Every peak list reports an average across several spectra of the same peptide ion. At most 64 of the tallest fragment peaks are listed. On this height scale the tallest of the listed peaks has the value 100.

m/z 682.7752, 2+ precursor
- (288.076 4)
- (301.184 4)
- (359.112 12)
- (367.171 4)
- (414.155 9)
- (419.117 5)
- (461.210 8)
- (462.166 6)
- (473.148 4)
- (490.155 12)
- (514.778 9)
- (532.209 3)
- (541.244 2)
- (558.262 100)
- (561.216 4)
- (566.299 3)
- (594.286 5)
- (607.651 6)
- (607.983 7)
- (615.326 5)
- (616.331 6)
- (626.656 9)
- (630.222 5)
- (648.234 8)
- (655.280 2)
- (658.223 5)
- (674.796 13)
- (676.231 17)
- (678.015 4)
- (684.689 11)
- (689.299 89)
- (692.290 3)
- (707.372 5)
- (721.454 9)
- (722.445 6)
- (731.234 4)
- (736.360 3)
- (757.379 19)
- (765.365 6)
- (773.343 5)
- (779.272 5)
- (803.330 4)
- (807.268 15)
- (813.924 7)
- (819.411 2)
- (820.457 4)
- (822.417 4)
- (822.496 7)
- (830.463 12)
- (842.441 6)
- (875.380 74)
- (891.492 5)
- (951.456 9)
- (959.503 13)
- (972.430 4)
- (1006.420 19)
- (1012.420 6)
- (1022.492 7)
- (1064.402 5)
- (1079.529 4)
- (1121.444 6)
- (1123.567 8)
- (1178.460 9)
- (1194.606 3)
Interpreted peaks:
  288.076 internal DGD
  301.184 y3
  359.112 b4
  419.117 internal DGDM
  461.210 y4
  462.166 a5
  490.155 b5
  541.244 y5-NH3
  558.262 y5
  561.216 y9^2+
  648.234 a6
  658.223 b6-H2O
  676.231 b6
  689.299 y6
  779.272 a7
  807.268 b7
  875.380 y7
  1006.420 y8
  1121.444 y9
  1178.460 y10
Best hit: ADGDMWMPC[Carbamidomethyl]GPK (confidence 99%)
Modifications: carbamidomethylation on C9
Elemental formula: C57H85N15O18S3
Calculated mass: 1363.5359 Da
Share of listed intensity explained: 59%
Bond coverage: 8 of 11

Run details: Taxonomy: Zea mays. Fragmented by CID.